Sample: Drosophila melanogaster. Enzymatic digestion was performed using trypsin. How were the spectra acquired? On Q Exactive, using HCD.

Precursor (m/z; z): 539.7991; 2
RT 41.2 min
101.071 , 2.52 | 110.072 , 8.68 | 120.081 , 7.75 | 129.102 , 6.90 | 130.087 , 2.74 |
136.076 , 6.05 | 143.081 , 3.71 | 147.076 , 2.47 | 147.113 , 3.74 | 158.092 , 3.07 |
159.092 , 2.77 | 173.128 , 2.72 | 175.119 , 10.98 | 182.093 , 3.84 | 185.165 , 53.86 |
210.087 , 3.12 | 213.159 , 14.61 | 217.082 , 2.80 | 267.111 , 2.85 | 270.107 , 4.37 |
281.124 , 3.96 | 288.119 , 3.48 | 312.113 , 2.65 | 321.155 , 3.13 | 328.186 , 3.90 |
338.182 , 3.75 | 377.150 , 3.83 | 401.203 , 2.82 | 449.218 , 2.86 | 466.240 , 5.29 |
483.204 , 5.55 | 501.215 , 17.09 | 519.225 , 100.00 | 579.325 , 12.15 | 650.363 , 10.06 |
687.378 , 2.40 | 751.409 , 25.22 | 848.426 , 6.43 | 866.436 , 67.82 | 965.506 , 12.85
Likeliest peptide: IVDTAIQYR
Match probability: 99%
Other candidates: none in contention
Precursor mass error: +1.7 ppm; Explained intensity: 58%; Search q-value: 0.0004; From protein: DNA repair protein XRCC1 (XRCC1, Q9UB07); Location: 411-419; Stretches of unproven order: none
Peaks accounted for: y7 866.44; a2 185.17; y6 751.41; b2 213.16; y8 965.51; y4 579.33; y1 175.12; y5 650.36; y7-18 848.43; imm. Y 136.08; y3 466.24; DTA-18 internal 270.11; b3 328.19; y2 338.18; DTA internal 288.12; y2-17 321.16; y1-17 158.09; y3-17 449.22; DTAI internal 401.20; DT internal 217.08; imm. Q 101.07